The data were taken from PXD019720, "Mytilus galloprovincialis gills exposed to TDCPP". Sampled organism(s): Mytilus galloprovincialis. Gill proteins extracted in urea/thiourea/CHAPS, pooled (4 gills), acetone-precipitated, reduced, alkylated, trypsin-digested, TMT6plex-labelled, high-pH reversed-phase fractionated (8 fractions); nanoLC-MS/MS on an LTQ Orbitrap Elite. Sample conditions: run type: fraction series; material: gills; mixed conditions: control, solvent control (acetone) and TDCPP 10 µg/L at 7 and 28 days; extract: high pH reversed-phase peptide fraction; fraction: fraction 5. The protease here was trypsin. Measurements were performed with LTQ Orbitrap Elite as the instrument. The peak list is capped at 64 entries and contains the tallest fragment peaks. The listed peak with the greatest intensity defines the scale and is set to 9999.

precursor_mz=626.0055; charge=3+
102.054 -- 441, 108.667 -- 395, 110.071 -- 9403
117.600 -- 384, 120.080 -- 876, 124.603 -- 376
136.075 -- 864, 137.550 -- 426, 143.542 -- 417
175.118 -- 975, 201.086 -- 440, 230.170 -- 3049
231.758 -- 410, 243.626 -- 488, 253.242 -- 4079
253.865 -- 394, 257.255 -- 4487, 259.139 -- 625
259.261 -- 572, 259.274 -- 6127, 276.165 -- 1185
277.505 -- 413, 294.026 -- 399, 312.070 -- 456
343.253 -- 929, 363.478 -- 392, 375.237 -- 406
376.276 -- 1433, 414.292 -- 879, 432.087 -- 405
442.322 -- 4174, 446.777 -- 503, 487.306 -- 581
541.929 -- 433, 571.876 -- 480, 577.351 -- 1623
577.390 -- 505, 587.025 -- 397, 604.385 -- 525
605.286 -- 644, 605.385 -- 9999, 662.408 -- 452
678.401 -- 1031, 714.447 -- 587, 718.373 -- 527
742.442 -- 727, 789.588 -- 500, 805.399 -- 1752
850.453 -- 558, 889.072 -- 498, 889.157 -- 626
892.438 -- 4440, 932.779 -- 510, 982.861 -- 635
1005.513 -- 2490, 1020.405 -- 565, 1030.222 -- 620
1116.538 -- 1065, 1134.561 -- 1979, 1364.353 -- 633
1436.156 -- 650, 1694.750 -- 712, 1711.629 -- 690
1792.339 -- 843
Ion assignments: 102.054 (Imm-E), 110.071 (Imm-H), 136.075 (Imm-Y), 175.118 (y1+), 201.086 (int. AE), 230.170 (whole tag), 259.139 (y2-NH3+), 276.165 (y2+), 343.253 (b1+), 442.322 (b2+), 577.390 (a3+), 605.286 (y5+), 605.385 (b3+), 714.447 (a4+), 718.373 (y6+), 742.442 (b4+), 805.399 (y7+), 892.438 (y8+), 1005.513 (y9+), 1116.538 (y10-H2O+), 1134.561 (y10+)
Possible peptides:
- (+229.16)-LVYHELSSLAEETR, very high
Modifications: a TMT 6/10/11-plex tag on the N-terminus
Elemental formula: C80[13C]4H135N20[15N]O27
Calculated mass: 1874.9941 Da
Share of listed intensity explained: 55%
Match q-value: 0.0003
Source protein: Prefoldin subunit 1 (MGAL_10B059871, A0A8B6GLG4)
Order taken from the database: A10-E12